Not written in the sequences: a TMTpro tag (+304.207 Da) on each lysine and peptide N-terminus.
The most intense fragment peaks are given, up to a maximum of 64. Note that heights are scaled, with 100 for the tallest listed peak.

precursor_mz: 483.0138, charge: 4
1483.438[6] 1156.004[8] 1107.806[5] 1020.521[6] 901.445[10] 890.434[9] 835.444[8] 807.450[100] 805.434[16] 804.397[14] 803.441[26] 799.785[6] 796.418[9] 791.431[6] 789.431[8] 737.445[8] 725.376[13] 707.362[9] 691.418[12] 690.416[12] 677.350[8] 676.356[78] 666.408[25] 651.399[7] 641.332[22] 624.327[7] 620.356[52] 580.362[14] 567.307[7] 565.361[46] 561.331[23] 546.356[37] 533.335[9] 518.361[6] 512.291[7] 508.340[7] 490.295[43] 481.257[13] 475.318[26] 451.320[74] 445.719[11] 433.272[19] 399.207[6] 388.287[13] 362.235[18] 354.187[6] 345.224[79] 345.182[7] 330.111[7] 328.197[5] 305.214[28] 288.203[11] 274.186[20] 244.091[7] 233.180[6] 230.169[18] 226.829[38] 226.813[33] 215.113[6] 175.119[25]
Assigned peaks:
* 451.320 = y1 +K
* 565.361 = y2 +N
* 666.408 = y3 +T
* 737.445 = y4 +A
* 362.235 = b1 +G
* 433.272 = b2 +A
* 490.295 = b3 +G
* 561.331 = b4 +A
* 676.356 = b5 +D
* 890.434 = b7-H2O
* 533.335 = a4
* 244.091 = GAD internal
* 305.214 = tag ion
Peptide call: GAGADMTVANATNK (0.99)
PTMs: only the fixed ones | Theoretical neutral mass: 1928.0283 Da | Precursor error: -1.1 ppm | Bonds covered: 9 of 13 | From protein: Aconitate hydratase A (leuC, Q6MJJ3) | Residues: 106-119 | Taxon: Bdellovibrio bacteriovorus

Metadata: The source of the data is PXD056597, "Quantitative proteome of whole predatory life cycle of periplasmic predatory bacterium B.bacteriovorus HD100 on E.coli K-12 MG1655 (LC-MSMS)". Taxon: Bdellovibrio bacteriovorus HD100. Conditions of this sample: strain: HD100 and K-12 MG1655; material: cell pellet; genotype: wild type; medium: Ca/HEPES buffer. Proteolytic enzyme: trypsin. These spectra were measured on Orbitrap Fusion Lumos.